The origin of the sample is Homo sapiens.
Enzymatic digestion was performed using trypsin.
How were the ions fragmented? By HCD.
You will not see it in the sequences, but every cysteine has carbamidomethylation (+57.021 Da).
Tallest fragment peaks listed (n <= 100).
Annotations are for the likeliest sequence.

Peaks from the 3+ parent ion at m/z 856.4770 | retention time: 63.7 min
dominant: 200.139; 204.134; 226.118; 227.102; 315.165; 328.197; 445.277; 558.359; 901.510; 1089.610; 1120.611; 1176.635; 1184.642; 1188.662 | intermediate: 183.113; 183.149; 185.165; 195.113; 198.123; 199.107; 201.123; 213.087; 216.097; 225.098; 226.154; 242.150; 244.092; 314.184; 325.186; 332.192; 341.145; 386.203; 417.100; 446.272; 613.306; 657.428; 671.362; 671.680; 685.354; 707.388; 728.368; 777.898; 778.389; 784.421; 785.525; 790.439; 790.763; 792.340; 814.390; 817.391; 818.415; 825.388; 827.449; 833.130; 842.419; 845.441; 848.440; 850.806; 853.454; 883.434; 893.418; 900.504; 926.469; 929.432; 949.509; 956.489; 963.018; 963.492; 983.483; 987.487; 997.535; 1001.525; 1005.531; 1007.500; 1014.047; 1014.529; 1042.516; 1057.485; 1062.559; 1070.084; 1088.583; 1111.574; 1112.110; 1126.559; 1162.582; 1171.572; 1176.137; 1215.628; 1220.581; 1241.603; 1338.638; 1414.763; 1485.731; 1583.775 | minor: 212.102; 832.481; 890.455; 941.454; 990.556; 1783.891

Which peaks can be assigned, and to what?
204.134 (y2+ +GK) | 332.192 (y3+ +Q) | 445.277 (y4+ +L) | 558.359 (y5+ +L) | 657.428 (y6+ +V) | 785.525 (y7+ +K) | 1070.084 (y19++) | 1120.611 (y20++ +T) | 1184.642 (y21++ +Q) | 200.139 (b2+ +AK) | 328.197 (b3+ +Q) | 685.354 (b12++) | 777.898 (b14++ +AN) | 842.419 (b15++ +E) | 1005.531 (b18++ +VKV) | 314.184 (y3-H2O+) | 315.165 (y3-NH3+) | 1112.110 (y20-NH3++) | 1176.137 (y21-NH3++) | 183.113 (b2-NH3+) | 883.434 (b16-NH3++) | 850.806 (prec-NH3+++) | 1176.635 (y21-NH3++ iso1)

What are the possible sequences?
AKQTLENERGELANEVKVLLQGK 99%

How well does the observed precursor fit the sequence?
A theoretical m/z of 856.4766 puts the error at +0.5 ppm.